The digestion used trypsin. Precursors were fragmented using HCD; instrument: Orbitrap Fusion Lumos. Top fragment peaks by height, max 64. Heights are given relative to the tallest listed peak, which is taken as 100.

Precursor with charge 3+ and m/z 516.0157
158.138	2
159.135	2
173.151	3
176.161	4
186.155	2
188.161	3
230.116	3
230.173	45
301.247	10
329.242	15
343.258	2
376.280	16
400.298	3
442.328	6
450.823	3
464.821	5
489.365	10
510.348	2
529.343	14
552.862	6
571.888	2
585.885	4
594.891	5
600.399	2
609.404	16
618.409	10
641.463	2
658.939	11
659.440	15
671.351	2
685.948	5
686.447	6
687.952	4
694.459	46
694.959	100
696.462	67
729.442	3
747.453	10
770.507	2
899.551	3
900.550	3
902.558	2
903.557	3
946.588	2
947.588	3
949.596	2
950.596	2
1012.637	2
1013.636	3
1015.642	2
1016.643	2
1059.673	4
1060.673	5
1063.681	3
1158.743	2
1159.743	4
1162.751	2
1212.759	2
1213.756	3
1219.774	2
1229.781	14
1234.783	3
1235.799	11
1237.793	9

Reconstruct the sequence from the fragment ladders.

Precursor: m/z 516.0157; charge: 3+; neutral mass: 1545.025 Da.

y series, C-terminal residue first, counted from water plus a proton (19.018):
y1 376.280: +357.262 = K(+229.16)
y2 489.365: +113.085 = L/I
y3 618.409: +129.044 = E
y4 747.453: +129.044 = E
Going from the last y ion to the whole peptide (MH+): 798.58 = a gap that this step does not resolve

b ladder as read from the N-terminus, with a proton (1.007) as the base:
b1 329.242: +328.235 = V with the terminal +229.16
b2 442.328: +113.086 = L/I

The complement of y 747.453 lies 357.26 from b 442.328: K(+229.16)

(tmt)-VLK(tmt)EEIK(tmt), calculated mass 1545.011 Da, is the peptide that was matched. The masses do not tell L from I, so that choice is not read from the ladders.

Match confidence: 99%
Matched peaks:
- y1, 376.280
- y2, 489.365
- y3, 618.409
- y4, 747.453
- y5(2+), 552.862
- y6(2+), 609.404
- b1, 329.242
- b2, 442.328
- b3(2+), 400.298
- b4(2+), 464.821
- b5(2+), 529.343
- b6(2+), 585.885
- y3-H2O, 600.399
- y4-H2O, 729.442
- a1, 301.247
- whole tag, 230.173